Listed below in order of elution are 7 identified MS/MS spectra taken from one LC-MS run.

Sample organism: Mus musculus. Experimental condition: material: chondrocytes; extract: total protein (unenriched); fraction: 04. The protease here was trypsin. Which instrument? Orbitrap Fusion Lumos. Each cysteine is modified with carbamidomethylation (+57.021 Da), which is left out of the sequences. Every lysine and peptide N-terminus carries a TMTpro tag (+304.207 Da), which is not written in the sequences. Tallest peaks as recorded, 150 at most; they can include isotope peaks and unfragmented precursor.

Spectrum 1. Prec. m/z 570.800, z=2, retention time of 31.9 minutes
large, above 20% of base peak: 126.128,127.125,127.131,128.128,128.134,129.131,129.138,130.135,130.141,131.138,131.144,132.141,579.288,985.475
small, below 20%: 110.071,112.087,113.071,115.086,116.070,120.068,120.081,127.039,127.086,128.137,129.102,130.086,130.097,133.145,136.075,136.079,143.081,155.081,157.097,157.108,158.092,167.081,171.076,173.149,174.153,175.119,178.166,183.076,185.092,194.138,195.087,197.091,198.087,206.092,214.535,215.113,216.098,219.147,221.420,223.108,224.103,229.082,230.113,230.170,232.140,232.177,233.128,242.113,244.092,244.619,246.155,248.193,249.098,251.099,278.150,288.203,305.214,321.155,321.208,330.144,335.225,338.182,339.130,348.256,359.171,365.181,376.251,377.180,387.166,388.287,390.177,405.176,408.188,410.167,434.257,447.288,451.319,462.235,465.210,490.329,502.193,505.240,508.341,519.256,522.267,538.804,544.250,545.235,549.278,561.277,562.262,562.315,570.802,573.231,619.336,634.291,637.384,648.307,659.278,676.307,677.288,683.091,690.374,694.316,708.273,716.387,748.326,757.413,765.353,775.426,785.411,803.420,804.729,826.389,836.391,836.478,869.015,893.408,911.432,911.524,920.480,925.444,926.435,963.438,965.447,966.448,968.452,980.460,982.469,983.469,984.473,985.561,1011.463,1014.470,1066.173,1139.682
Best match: AADGPSYR [99%]
Theoretical neutral mass: 1139.5896 Da; Matched intensity: 76%; Protein's organism: Mus musculus; Precursor neutral mass: 1139.585 Da; Stretches of unproven order: none
Assignments:
112.087  imm(R-NH3)
126.128  reporter
127.086  int. GP-CO
127.125  reporter
127.131  reporter
128.128  reporter
128.134  reporter
128.137  reporter
129.131  reporter
129.138  reporter
130.135  reporter
130.141  reporter
131.138  reporter
131.144  reporter
132.141  reporter
133.145  reporter
136.075  imm(Y)
155.081  int. GP
157.097  int. PS-CO
157.108  y1-H2O
158.092  y1-NH3
167.081  int. PS-H2O
175.119  y1
185.092  int. PS
224.103  int. GPS-H2O
242.113  int. GPS
244.092  int. ADG
305.214  intact tag
321.155  y2-NH3
338.182  y2
348.256  a1
376.251  b1
405.176  int. GPSY
408.188  y3-NH3
447.288  b2
505.240  y4-NH3
522.267  y4
561.277  y5-H2O
562.262  y5-NH3
562.315  b3
570.802  precursor++
579.288  y5
619.336  b4
676.307  y6-H2O
677.288  y6-NH3
694.316  y6
716.387  b5
748.326  y7-NH3
765.353  y7
775.426  a6
785.411  b6-H2O
803.420  b6

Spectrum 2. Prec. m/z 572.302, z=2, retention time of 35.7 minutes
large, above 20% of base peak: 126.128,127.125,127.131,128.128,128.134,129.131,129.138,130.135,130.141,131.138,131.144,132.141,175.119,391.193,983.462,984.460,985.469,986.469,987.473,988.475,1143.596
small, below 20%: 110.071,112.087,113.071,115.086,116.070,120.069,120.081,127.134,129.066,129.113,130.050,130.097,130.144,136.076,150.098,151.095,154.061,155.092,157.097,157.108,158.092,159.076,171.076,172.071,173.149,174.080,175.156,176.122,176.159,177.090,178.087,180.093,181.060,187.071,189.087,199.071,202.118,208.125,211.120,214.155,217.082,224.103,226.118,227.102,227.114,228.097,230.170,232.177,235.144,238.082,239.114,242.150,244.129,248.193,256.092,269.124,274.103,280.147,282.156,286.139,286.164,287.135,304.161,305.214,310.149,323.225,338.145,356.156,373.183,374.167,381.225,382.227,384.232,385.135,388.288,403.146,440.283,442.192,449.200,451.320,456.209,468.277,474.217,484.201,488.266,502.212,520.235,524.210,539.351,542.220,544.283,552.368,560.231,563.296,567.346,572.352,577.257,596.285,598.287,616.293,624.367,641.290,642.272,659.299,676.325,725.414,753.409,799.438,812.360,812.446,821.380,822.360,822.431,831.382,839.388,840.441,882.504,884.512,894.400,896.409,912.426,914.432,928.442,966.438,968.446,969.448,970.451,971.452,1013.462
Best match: YVGESER [99%]
Theoretical neutral mass: 1142.5892 Da; Matched intensity: 63%; Precursor neutral mass: 1142.589 Da; Stretches of unproven order: none
Assignments:
112.087  imm(R-NH3)
126.128  reporter
127.125  reporter
127.131  reporter
127.134  reporter
128.128  reporter
128.134  reporter
129.113  imm(R)
129.131  reporter
129.138  reporter
130.135  reporter
130.141  reporter
130.144  reporter
131.138  reporter
131.144  reporter
132.141  reporter
136.076  imm(Y)
157.108  y1-H2O
158.092  y1-NH3
175.119  y1
176.122  y1 isotope
256.092  int. GES-H2O
274.103  int. GES
286.139  int. VGE
287.135  y2-NH3
304.161  y2
305.214  intact tag
373.183  y3-H2O
374.167  y3-NH3
391.193  y3
403.146  int. GESE
440.283  a1
468.277  b1
520.235  y4
539.351  a2
560.231  y5-NH3
563.296  precursor-H2O++
567.346  b2
577.257  y5
624.367  b3
659.299  y6-NH3
676.325  y6
725.414  a4
753.409  b4
812.446  a5
822.431  b5-H2O
840.441  b5
1143.596  precursor

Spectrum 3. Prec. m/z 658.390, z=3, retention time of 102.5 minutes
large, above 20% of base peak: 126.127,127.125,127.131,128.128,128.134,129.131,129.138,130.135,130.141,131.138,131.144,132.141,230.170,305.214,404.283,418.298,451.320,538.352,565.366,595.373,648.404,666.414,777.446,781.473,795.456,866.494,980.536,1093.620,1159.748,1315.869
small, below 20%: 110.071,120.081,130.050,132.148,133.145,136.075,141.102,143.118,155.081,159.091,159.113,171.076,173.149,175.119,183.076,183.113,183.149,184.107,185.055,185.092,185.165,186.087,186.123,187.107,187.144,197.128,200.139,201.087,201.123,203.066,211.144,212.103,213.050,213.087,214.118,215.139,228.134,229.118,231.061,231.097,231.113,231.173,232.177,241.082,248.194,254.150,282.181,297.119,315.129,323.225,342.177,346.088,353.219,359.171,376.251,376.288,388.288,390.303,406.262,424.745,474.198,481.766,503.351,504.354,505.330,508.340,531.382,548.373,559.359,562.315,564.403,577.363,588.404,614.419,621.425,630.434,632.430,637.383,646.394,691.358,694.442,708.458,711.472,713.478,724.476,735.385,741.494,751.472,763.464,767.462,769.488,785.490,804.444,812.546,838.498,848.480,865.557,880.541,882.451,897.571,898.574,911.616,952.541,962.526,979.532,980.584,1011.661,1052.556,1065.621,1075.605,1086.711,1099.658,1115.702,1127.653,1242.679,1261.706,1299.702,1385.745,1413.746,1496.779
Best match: IFTEANLVSVGSK [99%]
Theoretical neutral mass: 1972.1490 Da; Matched intensity: 75%; Protein's organism: Mus musculus; Precursor neutral mass: 1972.148 Da; Stretches of unproven order: none
Assignments:
120.081  imm(F)
126.127  reporter
127.125  reporter
127.131  reporter
128.128  reporter
128.134  reporter
129.131  reporter
129.138  reporter
130.135  reporter
130.141  reporter
131.138  reporter
131.144  reporter
132.141  reporter
132.148  reporter
133.145  reporter
159.113  int. VS-CO
183.076  int. EA-H2O
186.087  int. AN
187.107  int. VS
200.139  int. NL-CO
201.087  int. EA
213.087  int. TE-H2O
228.134  int. NL
231.097  int. TE
297.119  int. EAN-H2O
305.214  intact tag
315.129  int. EAN
390.303  a1
418.298  b1
451.320  y1
538.352  y2
565.366  b2
577.363  y3-H2O
595.373  y3
648.404  b3-H2O
666.414  b3
694.442  y4
763.464  y5-H2O
767.462  a4
777.446  b4-H2O
781.473  y5
795.456  b4
838.498  a5
848.480  b5-H2O
866.494  b5
880.541  y6
952.541  a6
962.526  b6-H2O
980.536  b6
1065.621  a7
1075.605  b7-H2O
1093.620  b7
1261.706  b9-H2O

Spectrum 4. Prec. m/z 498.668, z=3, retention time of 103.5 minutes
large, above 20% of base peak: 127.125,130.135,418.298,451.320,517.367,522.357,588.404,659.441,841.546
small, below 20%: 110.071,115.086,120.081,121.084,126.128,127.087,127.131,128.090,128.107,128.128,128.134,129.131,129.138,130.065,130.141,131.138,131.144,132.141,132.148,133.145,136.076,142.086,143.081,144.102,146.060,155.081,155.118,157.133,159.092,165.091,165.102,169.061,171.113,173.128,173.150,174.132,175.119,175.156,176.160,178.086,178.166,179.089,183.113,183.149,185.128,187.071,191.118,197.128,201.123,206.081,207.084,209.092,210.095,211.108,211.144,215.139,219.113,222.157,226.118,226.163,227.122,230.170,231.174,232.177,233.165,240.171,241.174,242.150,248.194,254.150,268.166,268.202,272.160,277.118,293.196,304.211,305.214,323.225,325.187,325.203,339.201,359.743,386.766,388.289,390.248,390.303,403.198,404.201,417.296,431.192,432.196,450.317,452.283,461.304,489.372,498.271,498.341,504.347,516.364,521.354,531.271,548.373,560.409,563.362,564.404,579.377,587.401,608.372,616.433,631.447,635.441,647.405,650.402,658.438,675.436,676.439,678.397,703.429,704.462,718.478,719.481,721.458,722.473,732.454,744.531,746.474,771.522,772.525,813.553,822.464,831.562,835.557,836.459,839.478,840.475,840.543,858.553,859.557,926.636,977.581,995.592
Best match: IVAALSIAK [99%]
Theoretical neutral mass: 1492.9838 Da; Matched intensity: 81%; Protein's organism: Mus musculus; Precursor neutral mass: 1492.982 Da; Stretches of unproven order: none
Assignments:
115.086  int. AA-CO
126.128  reporter
127.125  reporter
127.131  reporter
128.128  reporter
128.134  reporter
129.131  reporter
129.138  reporter
130.135  reporter
130.141  reporter
131.138  reporter
131.144  reporter
132.141  reporter
132.148  reporter
133.145  reporter
143.081  int. AA
157.133  int. AL-CO
171.113  int. VA
173.128  int. LS-CO
174.132  int. LS-CO isotope
183.113  int. LS-H2O
185.128  int. AL
201.123  int. LS
226.163  y1++
242.150  int. VAA
254.150  int. ALS-H2O
272.160  int. ALS
305.214  intact tag
390.303  a1
418.298  b1
451.320  y1
489.372  a2
504.347  y2-H2O
517.367  b2
522.357  y2
560.409  a3
588.404  b3
631.447  a4
635.441  y3
659.441  b4
704.462  y4-H2O
722.473  y4
744.531  a5
772.525  b5
831.562  a6
835.557  y5
841.546  b6-H2O
859.557  b6

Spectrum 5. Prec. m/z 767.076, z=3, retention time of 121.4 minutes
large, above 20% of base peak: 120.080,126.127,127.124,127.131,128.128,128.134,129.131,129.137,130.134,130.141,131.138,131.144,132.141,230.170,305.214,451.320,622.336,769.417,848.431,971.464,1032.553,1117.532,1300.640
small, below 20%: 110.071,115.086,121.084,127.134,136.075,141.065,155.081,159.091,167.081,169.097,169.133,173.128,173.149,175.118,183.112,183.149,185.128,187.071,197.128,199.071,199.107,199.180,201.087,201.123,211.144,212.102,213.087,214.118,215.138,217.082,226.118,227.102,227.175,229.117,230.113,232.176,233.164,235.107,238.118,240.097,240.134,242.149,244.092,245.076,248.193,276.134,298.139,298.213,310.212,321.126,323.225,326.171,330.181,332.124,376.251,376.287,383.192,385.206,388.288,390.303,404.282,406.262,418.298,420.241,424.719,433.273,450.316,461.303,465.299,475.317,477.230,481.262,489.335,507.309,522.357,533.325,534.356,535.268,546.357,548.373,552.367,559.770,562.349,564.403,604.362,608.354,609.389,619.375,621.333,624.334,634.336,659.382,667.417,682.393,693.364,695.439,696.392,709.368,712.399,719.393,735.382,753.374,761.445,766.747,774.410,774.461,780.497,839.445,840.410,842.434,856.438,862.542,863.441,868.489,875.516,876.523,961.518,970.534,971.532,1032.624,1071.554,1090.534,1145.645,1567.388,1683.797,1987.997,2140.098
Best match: TTDFSDFLSIVGCTK [98%]
Theoretical neutral mass: 2298.2063 Da; Matched intensity: 56%; Protein's organism: Mus musculus; Precursor neutral mass: 2298.206 Da; Stretches of unproven order: F4-S5, F7-I10, V11-G12
Assignments:
120.080  imm(F)
121.084  imm(F) isotope
126.127  reporter
127.124  reporter
127.131  reporter
127.134  reporter
128.128  reporter
128.134  reporter
129.131  reporter
129.137  reporter
130.134  reporter
130.141  reporter
131.138  reporter
131.144  reporter
132.141  reporter
305.214  intact tag
406.262  b1
451.320  y1
507.309  b2
534.356  y2-H2O
552.367  y2
622.336  b3
712.399  y3
839.445  y12++
856.438  b5
868.489  y5
971.464  b6
1300.640  b9-H2O

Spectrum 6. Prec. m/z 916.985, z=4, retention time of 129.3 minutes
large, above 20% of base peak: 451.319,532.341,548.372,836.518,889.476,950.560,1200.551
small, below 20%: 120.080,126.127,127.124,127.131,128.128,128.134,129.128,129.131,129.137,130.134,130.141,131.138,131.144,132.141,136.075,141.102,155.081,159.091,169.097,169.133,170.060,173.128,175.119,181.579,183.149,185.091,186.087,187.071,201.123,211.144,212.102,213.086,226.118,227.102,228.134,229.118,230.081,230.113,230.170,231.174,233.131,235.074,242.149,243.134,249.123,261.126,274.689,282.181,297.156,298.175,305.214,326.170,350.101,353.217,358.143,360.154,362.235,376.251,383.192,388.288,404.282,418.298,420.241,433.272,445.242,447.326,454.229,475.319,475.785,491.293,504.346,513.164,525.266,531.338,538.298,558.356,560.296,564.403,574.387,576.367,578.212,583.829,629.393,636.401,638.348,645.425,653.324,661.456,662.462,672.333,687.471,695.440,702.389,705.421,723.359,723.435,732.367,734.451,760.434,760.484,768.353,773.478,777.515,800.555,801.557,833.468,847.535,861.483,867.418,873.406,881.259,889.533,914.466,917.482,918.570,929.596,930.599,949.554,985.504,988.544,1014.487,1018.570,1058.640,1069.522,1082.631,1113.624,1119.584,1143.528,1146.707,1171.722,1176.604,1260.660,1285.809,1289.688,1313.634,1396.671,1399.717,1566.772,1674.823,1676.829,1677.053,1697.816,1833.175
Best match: VATFLNYM[+15.9949]SDVEAGGATVFPDLGAAIWPK [90%]
Theoretical neutral mass: 3663.9144 Da; Matched intensity: 55%; Protein's organism: Mus musculus; Precursor neutral mass: 3663.911 Da; Stretches of unproven order: S9-A25
Assignments:
120.080  imm(F)
126.127  reporter
127.124  reporter
127.131  reporter
128.128  reporter
128.134  reporter
129.128  reporter
129.131  reporter
129.137  reporter
130.134  reporter
130.141  reporter
131.138  reporter
131.144  reporter
132.141  reporter
136.075  imm(Y)
159.091  imm(W)
173.128  int. TV-CO
185.091  int. PD-CO
186.087  int. AGG
201.123  int. TV
212.102  int. GAT-H2O
213.086  int. PD
228.134  int. LN
229.118  int. VE
230.113  int. GAT
235.074  int. M[+15.9949]S
242.149  int. LGA
249.123  int. TF
274.689  y2++
305.214  intact tag
326.170  int. PDL
350.101  int. M[+15.9949]SD
360.154  int. FPD
383.192  int. PDLG
404.282  b1
445.242  int. TVFP
447.326  a2
451.319  y1
454.229  int. PDLGA
475.319  b2
513.164  int. YM[+15.9949]SD
525.266  int. PDLGAA
548.372  y2
558.356  b3-H2O
576.367  b3
695.440  a4
705.421  b4-H2O
723.435  b4
734.451  y3
836.518  b5
847.535  y4
950.560  b6
1113.624  b7
1260.660  b8
Probably co-isolated: AGVPMEVMGLM[+15.9949]LGEFVDDYTVR [z=3] - y1 175.119, b2 433.272, b3 532.341, y4 538.298, b4 629.393, y5 653.324, b5 760.434, y6 768.353, y7 867.418, b6 889.476, b7 988.544, y8 1014.487, b8 1119.584, y9 1143.528, b9 1176.604, y10 1200.551, b10 1289.688, y11 1313.634

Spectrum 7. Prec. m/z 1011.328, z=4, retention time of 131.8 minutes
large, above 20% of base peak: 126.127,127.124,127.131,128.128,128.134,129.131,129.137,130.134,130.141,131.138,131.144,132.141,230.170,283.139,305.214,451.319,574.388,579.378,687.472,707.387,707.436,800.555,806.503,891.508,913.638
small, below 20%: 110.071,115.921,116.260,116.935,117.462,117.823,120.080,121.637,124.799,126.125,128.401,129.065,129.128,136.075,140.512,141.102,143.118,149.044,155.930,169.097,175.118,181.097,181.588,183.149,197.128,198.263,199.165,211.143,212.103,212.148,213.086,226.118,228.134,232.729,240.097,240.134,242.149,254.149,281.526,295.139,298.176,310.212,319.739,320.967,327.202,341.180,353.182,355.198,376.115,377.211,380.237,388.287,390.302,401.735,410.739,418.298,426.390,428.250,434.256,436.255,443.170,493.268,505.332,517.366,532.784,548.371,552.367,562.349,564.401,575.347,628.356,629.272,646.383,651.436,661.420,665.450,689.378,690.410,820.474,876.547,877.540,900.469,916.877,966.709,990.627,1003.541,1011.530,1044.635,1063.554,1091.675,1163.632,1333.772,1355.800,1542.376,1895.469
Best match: IVGLIIPANCVSPLVNLLSTSDQSQQLAVQQK [90%]
Theoretical neutral mass: 4041.2793 Da; Matched intensity: 67%; Protein's organism: Mus musculus; Precursor neutral mass: 4041.283 Da; Stretches of unproven order: P7-C10, V11-Q23, S24-Q26
Assignments:
126.125  reporter
126.127  reporter
127.124  reporter
127.131  reporter
128.128  reporter
128.134  reporter
129.128  reporter
129.131  reporter
129.137  reporter
130.134  reporter
130.141  reporter
131.138  reporter
131.144  reporter
132.141  reporter
141.102  int. PA-CO
169.097  int. PA
183.149  int. IP-CO
211.143  int. IP
212.148  int. IP isotope
228.134  int. NL
242.149  int. QL
283.139  int. PAN
298.176  int. SPL
305.214  intact tag
310.212  int. PLV
327.202  int. LVN
390.302  a1
418.298  b1
428.250  int. NLLS
443.170  int. PANC
451.319  y1
517.366  b2
562.349  y2-NH3
574.388  b3
579.378  y2
629.272  int. PANCVS
687.472  b4
690.410  y3-NH3
707.436  y3
800.555  b5
806.503  y4
877.540  y5
913.638  b6
990.627  y6
1333.772  y9
1355.800  b10